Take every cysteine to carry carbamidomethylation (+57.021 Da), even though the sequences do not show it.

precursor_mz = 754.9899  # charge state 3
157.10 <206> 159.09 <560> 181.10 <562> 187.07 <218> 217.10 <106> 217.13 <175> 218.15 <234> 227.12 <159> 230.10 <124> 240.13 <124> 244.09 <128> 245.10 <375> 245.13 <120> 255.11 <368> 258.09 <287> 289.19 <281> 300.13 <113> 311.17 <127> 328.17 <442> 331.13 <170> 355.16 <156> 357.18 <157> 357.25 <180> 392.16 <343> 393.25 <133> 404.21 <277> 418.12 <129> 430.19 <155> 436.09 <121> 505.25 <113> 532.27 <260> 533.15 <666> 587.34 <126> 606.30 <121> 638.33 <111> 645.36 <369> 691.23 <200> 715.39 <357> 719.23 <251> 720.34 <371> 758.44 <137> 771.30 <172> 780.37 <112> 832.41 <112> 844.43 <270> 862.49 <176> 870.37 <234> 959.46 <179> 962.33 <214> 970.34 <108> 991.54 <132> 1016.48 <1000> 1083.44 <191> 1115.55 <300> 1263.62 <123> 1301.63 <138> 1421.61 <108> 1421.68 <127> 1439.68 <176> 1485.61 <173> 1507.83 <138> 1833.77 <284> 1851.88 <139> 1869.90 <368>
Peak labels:
m/z 1016.48: y10
m/z 533.15: int PCCD
m/z 159.09: imm. W
m/z 715.39: y7
m/z 1115.55: y11
m/z 1833.77: y16
m/z 844.43: y8
m/z 719.23: int PCCDW
m/z 962.33: b9
m/z 157.10: b2
m/z 959.46: y9
m/z 331.13: int GSGE
m/z 430.19: b5
m/z 1301.63: y12
m/z 393.25: y3
m/z 418.12: int PCC
m/z 587.34: y5
m/z 436.09: int CCD
Proposed peptide: VGSGEPCCDWVGDEGAGHFVK
Match confidence: 99%
Lower-ranked matches: n/a
Calculated monoisotopic mass: 2261.9470 Da
Cleavages seen: 10 of 20
Protein match: 6-phosphogluconate dehydrogenase, decarboxylating (PGD, A0A8C0NZ22)
Protein positions: 164-184
Protein's organism: Canis lupus
Order taken from the database: V1-G2, S3-E5, P6-D9, G15-A16, G17-H18, F19-K21
Probable second peptide in the scan: M[+15.9949]PFPVNHGTSSEDSLLQDAAK (3+), giving y2 218.15, b2 245.10, y3 289.19, b3 392.16, y4 404.21, y5 532.27, y6 645.36, y7 758.44, y14 1421.68

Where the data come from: The sample was sourced from Canis lupus familiaris. Sample details: strain: adipose-derived mesenchymal stem cells; material: secretome (conditioned culture medium); health: healthy donor; medium: serum-free DMEM low glucose, 48 h; extract: TCA/deoxycholate protein precipitation, trypsin digest. The digest was prepared with trypsin. The spectra were recorded on Q Exactive Plus.